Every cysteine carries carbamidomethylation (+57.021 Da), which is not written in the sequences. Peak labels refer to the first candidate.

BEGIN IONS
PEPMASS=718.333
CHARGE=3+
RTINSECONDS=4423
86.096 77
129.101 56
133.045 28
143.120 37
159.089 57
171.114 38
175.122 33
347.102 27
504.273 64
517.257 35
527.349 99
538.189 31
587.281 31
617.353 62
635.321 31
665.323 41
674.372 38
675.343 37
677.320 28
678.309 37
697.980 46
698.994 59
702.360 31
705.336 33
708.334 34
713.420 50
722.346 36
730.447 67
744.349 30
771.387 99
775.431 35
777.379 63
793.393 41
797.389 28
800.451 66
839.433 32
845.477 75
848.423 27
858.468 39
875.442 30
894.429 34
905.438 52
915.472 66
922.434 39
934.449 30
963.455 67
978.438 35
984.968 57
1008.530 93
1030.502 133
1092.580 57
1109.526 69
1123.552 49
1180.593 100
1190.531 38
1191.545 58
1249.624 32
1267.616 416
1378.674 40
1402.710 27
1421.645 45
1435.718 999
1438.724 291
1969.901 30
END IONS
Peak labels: 527.349 is y5 | 713.420 is y7 +GE | 800.451 is y8 +S | 915.472 is y9 +D | 1030.502 is y10 +D | 1190.531 is y11 +C | 777.379 is b7 | 963.455 is b8 +W | 129.101 is y1-H2O | 86.096 is Imm-L/I | 159.089 is Imm-W
Peptide call: IKEDSFGWCDDSGEPIGLK
Probability correct: 90%
Monoisotopic mass: 2151.9783 Da
Explained intensity: 17%
Bond coverage: 7 of 18
Observed mass: 2151.977 Da

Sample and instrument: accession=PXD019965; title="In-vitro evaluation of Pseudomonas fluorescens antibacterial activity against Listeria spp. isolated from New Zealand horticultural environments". Organism: Pseudomonas fluorescens. Conditions of this sample: material: cells; medium: BHI broth; time: 24 h growth; extract: whole-cell lysate, tryptic digest. Proteins were subjected to digestion with trypsin. Spectrometer: TripleTOF 6600.